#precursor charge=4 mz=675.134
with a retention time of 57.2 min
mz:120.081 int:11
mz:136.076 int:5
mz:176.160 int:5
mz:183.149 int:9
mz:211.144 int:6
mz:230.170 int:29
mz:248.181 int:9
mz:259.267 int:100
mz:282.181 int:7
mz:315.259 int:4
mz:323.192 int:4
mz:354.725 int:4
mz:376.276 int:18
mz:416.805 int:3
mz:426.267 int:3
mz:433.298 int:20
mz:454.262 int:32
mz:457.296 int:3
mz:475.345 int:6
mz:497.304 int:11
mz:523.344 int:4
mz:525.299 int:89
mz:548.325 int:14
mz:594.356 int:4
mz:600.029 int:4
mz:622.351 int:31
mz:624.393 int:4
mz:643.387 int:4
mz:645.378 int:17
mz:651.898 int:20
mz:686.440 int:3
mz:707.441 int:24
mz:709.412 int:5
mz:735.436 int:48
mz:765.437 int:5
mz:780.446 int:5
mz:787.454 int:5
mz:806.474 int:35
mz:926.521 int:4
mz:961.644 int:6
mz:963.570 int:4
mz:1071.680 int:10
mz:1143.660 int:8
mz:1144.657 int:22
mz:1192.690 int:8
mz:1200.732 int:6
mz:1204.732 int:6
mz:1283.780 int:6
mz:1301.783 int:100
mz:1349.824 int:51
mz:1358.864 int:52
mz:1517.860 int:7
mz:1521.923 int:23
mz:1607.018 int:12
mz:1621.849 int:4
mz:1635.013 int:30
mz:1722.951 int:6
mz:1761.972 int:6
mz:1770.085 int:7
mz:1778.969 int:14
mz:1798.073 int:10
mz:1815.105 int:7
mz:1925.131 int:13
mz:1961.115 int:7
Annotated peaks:
ion	m/z
y1 +K[TMT6plex]	376.276
y2 +V	475.345
y3²⁺ +K[TMT6plex]	416.805
y4 +E	961.644
y6 +NE	1204.732
y7 +P	1301.783
y9 +TD	1517.860
y12 +GGF	1778.969
b2 +[TMT6plex]-SH	454.262
b3 +A	525.299
b4 +P	622.351
b5 +L	735.436
b6 +A	806.474
y6-NH3²⁺	594.356
y7-H2O	1283.780
a2	426.267
a3	497.304
a5	707.441
internal PL-CO	183.149
internal PL	211.144
internal APL	282.181
internal PNEEK[TMT6plex]V	926.521
immonium F	120.081
whole tag	230.170
Match: [TMT6plex]-SHAPLAIGGFTDPNEEK[TMT6plex]VK[TMT6plex] (very high, 99%)
Molecular formula: C113[13C]12H200N27[15N]3O35
Monoisotopic mass: 2696.5106 Da
Bond coverage: 13 of 18
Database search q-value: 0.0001
Measured neutral mass: 2696.507 Da

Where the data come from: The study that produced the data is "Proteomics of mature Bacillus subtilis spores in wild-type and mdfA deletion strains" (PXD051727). Biological source: Bacillus subtilis PY79. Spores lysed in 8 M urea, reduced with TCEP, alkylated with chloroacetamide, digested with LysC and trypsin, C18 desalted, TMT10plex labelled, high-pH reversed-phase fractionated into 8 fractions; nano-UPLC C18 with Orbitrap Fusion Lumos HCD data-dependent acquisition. The sample: strain: PY79; material: mature spores; extract: high pH reversed-phase peptide fraction; fraction: 5. Proteolysis was carried out with trypsin.